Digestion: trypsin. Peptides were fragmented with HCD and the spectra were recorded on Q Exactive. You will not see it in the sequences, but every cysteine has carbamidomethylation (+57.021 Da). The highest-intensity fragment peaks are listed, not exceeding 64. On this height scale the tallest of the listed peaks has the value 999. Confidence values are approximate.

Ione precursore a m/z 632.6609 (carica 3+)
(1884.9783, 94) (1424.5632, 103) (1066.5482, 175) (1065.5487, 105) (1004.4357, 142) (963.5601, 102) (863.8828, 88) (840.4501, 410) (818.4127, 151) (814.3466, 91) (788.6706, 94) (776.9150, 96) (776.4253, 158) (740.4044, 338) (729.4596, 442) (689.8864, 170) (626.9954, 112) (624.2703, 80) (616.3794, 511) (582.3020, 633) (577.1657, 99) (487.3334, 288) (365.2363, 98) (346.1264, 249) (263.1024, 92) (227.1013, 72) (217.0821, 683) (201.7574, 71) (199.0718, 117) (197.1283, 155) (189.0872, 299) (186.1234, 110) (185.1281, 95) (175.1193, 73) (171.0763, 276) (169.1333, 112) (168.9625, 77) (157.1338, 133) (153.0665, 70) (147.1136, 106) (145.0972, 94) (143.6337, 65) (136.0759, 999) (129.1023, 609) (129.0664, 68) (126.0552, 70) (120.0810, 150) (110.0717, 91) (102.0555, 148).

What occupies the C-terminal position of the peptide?
K, that is, lysine.

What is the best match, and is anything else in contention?
TDEATGKTEAYLEAIRK, almost certain, 99%

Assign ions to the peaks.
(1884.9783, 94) [?] (1424.5632, 103) [?] (1066.5482, 175) [?] (1065.5487, 105) [?] (1004.4357, 142) [b10] (963.5601, 102) [y8] (863.8828, 88) [?] (840.4501, 410) [y15++] (818.4127, 151) [?] (814.3466, 91) [?] (788.6706, 94) [?] (776.9150, 96) [?] (776.4253, 158) [?] (740.4044, 338) [y13++] (729.4596, 442) [y6] (689.8864, 170) [y12++] (626.9954, 112) [prec-NH3+++] (624.2703, 80) [?] (616.3794, 511) [y5] (582.3020, 633) [?] (577.1657, 99) [?] (487.3334, 288) [y4] (365.2363, 98) [y6++] (346.1264, 249) [b3] (263.1024, 92) [?] (227.1013, 72) [?] (217.0821, 683) [b2] (201.7574, 71) [?] (199.0718, 117) [b2-H2O] (197.1283, 155) [?] (189.0872, 299) [a2] (186.1234, 110) [int GK] (185.1281, 95) [int AI] (175.1193, 73) [?] (171.0763, 276) [?] (169.1333, 112) [?] (168.9625, 77) [?] (157.1338, 133) [int AI-CO] (153.0665, 70) [?] (147.1136, 106) [y1] (145.0972, 94) [?] (143.6337, 65) [?] (136.0759, 999) [immonium Y] (129.1023, 609) [y1-H2O] (129.0664, 68) [?] (126.0552, 70) [?] (120.0810, 150) [?] (110.0717, 91) [?] (102.0555, 148) [immonium E].

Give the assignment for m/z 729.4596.
m/z 729.4596 represents y6, namely the last 6 residues (LEAIRK), charge 1+.

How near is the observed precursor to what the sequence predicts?
Error -1.4 ppm vs. calculated m/z 632.6618.

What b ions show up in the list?
b2, b3 and b10.

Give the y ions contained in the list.
y1, y4, y5, y6, y8, y12, y13 and y15.